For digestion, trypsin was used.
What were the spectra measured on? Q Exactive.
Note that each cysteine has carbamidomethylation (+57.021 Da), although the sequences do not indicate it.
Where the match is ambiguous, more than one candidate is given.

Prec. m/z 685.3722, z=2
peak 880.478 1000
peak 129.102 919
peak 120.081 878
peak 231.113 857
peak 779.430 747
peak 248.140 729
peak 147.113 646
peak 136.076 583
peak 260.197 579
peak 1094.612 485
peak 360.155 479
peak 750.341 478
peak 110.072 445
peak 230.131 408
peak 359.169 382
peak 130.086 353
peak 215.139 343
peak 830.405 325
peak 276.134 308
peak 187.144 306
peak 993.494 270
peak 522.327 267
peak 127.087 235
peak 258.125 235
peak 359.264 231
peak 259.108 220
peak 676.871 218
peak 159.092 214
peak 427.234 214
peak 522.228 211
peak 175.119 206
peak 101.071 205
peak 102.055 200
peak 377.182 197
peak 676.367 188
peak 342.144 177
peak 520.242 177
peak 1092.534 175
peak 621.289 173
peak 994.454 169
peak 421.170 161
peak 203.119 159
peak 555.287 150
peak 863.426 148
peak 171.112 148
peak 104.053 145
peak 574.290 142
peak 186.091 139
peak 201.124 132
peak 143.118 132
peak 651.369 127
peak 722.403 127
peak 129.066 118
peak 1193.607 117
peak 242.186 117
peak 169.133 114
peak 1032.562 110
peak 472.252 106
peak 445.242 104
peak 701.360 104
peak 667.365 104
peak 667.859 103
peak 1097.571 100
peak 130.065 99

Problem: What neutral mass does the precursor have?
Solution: 1368.730 Da, the result of (m/z minus 1.00728) times 2.

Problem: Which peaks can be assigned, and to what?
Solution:
m/z 147.11: y1
m/z 260.20: y2
m/z 359.26: y3
m/z 522.33: y4
m/z 651.37: y5
m/z 722.40: y6
m/z 779.43: y7
m/z 880.48: y8
m/z 1094.61: y10
m/z 276.13: b2
m/z 377.18: b3
m/z 129.10: y1-H2O
m/z 130.09: y1-NH3
m/z 242.19: y2-H2O
m/z 258.13: b2-H2O
m/z 259.11: b2-NH3
m/z 359.17: b3-H2O
m/z 360.16: b3-NH3
m/z 472.25: b4-H2O
m/z 574.29: b5-NH3
m/z 701.36: b7-H2O
m/z 830.41: b8-H2O
m/z 994.45: b9-NH3
m/z 1092.53: b10-H2O
m/z 101.07: a1
m/z 248.14: a2
m/z 676.37: parent-H2O^2
m/z 129.07: int. GA
m/z 187.14: int. TL-CO
m/z 215.14: int. TL
m/z 421.17: int. GAEY
m/z 102.06: imm. E
m/z 120.08: imm. F
m/z 136.08: imm. Y
m/z 676.87: parent-H2O^2+i

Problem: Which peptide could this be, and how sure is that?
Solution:
- QFTLTGAEYVLK: 0.99

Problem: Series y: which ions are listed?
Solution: y1, y2, y3, y4, y5, y6, y7, y8 and y10.

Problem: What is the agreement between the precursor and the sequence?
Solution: The expected m/z is 685.3717, making the error +0.7 ppm.

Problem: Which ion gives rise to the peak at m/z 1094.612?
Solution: Ion: y10. m/z: 1094.612. Corresponds to the last 10 residues (TLTGAEYVLK), charge 1+.